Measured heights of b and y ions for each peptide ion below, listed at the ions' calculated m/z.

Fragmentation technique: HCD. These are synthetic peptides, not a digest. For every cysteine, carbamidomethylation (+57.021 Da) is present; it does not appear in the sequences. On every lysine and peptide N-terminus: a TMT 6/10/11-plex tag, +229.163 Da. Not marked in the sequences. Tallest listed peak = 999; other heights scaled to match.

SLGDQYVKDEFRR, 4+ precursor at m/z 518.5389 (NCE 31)
> 175.119 | 180 (y1)
> 239.648 | 402 (y3²⁺)
> 304.169 | 721 (y4²⁺)
> 317.202 | 55 (b1)
> 360.543 | 14 (y6³⁺)
> 361.683 | 28 (y5²⁺)
> 393.566 | 28 (y7³⁺)
> 430.286 | 97 (b2)
> 447.921 | 69 (y8³⁺)
> 478.288 | 28 (y3)
> 487.308 | 153 (b3)
> 490.607 | 999 (y9³⁺)
> 528.949 | 28 (y10³⁺)
> 540.312 | 194 (y6²⁺)
> 547.956 | 28 (y11³⁺)
> 585.651 | 42 (y12³⁺)
> 589.846 | 180 (y7²⁺)
> 602.335 | 777 (b4)
> 607.331 | 28 (y4)
> 633.012 | 194 (b12³⁺)
> 671.377 | 153 (y8²⁺)
> 675.395 | 28 (b8²⁺)
> 722.358 | 28 (y5)
> 730.393 | 264 (b5)
> 732.909 | 569 (b9²⁺)
> 735.407 | 42 (y9²⁺)
> 797.430 | 180 (b10²⁺)
> 821.431 | 14 (y11²⁺)
> 893.457 | 83 (b6)
> 992.525 | 14 (b7)

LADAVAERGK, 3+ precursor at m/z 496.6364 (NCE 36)
> 295.203 | 193 (y3²⁺)
> 343.254 | 105 (b1)
> 359.724 | 18 (y4²⁺)
> 376.276 | 70 (y1)
> 395.243 | 35 (y5²⁺)
> 414.291 | 53 (b2)
> 433.297 | 298 (y2)
> 444.777 | 18 (y6²⁺)
> 480.295 | 999 (y7²⁺)
> 528.306 | 88 (b8²⁺)
> 529.318 | 508 (b3)
> 537.809 | 53 (y8²⁺)
> 573.327 | 158 (y9²⁺)
> 600.355 | 298 (b4)
> 699.424 | 140 (b5)
> 770.461 | 53 (b6)
> 899.504 | 35 (b7)

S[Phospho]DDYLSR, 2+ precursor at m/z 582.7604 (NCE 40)
> 175.119 | 809 (y1)
> 262.151 | 170 (y2)
> 375.235 | 110 (y3)
> 397.169 | 70 (b1)
> 512.195 | 100 (b2)
> 538.298 | 999 (y4)
> 627.222 | 270 (b3)
> 653.325 | 400 (y5)
> 768.352 | 90 (y6)
> 790.286 | 190 (b4)
> 903.370 | 40 (b5)

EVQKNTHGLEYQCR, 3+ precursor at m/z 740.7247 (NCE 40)
> 175.119 | 999 (y1)
> 335.150 | 150 (y2)
> 359.213 | 739 (b1)
> 458.281 | 270 (b2)
> 463.208 | 130 (y3)
> 472.302 | 180 (b4²⁺)
> 529.324 | 360 (b5²⁺)
> 579.848 | 260 (b6²⁺)
> 586.340 | 270 (b3)
> 626.271 | 460 (y4)
> 648.377 | 210 (b7²⁺)
> 676.888 | 220 (b8²⁺)
> 733.430 | 110 (b9²⁺)
> 755.314 | 210 (y5)
> 797.951 | 170 (b10²⁺)
> 868.398 | 190 (y6)
> 879.483 | 80 (b11²⁺)
> 925.420 | 859 (y7)
> 931.481 | 110 (y13²⁺)
> 1023.528 | 190 (b13²⁺)
> 1062.479 | 390 (y8)
> 1163.526 | 190 (y9)
> 1277.569 | 270 (y10)

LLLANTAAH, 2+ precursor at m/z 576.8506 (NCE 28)
> 156.077 | 999 (y1)
> 227.114 | 320 (y2)
> 298.151 | 60 (y3)
> 343.254 | 60 (b1)
> 399.199 | 30 (y4)
> 456.338 | 80 (b2)
> 513.242 | 20 (y5)
> 569.422 | 140 (b3)
> 584.279 | 20 (y6)
> 640.460 | 140 (b4)
> 697.363 | 20 (y7)
> 754.502 | 130 (b5)
> 810.447 | 20 (y8)
> 855.550 | 160 (b6)
> 926.587 | 340 (b7)
> 997.624 | 659 (b8)

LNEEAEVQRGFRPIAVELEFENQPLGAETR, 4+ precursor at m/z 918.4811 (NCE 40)
> 175.119 | 210 (y1)
> 276.167 | 470 (y2)
> 343.254 | 140 (b1)
> 405.209 | 50 (y3)
> 457.297 | 70 (b2)
> 476.246 | 60 (y4)
> 533.268 | 340 (y5)
> 553.632 | 30 (b12³⁺)
> 585.983 | 10 (b13³⁺)
> 586.340 | 140 (b3)
> 623.678 | 20 (b14³⁺)
> 646.352 | 210 (y6)
> 647.357 | 90 (b15³⁺)
> 649.849 | 60 (b9²⁺)
> 678.359 | 20 (b10²⁺)
> 680.379 | 50 (b16³⁺)
> 715.382 | 190 (b4)
> 723.394 | 230 (b17³⁺)
> 723.715 | 220 (y19³⁺)
> 743.405 | 999 (y7)
> 751.894 | 40 (b11²⁺)
> 761.088 | 80 (b18³⁺)
> 786.419 | 130 (b5)
> 804.102 | 340 (b19³⁺)
> 829.944 | 50 (b12²⁺)
> 853.125 | 90 (b20³⁺)
> 871.463 | 140 (y8)
> 878.471 | 10 (b13²⁺)
> 896.139 | 170 (b21³⁺)
> 915.462 | 240 (b6)
> 919.487 | 70 (y24³⁺)
> 934.154 | 170 (b22³⁺)
> 962.502 | 270 (y25³⁺)
> 970.531 | 40 (b15²⁺)
> 976.840 | 90 (b23³⁺)
> 985.506 | 280 (y9)
> 986.181 | 20 (y26³⁺)
> 1007.018 | 40 (y18²⁺)
> 1014.531 | 60 (b7)
> 1029.195 | 30 (y27³⁺)
> 1065.893 | 10 (b26³⁺)
> 1084.587 | 90 (b17²⁺)
> 1085.069 | 70 (y19²⁺)
> 1110.223 | 20 (y29³⁺)
> 1114.549 | 160 (y10)
> 1141.129 | 20 (b18²⁺)
> 1142.589 | 50 (b8)
> 1158.603 | 30 (y20²⁺)
> 1166.269 | 40 (b29³⁺)
> 1187.114 | 70 (y21²⁺)
> 1205.650 | 100 (b19²⁺)
> 1261.617 | 170 (y11)
> 1265.164 | 40 (y22²⁺)
> 1279.184 | 20 (b20²⁺)
> 1298.690 | 20 (b9)
> 1343.706 | 30 (b21²⁺)
> 1378.728 | 20 (y24²⁺)
> 1390.660 | 70 (y12)
> 1400.727 | 50 (b22²⁺)
> 1503.744 | 60 (y13)
> 1632.786 | 20 (y14)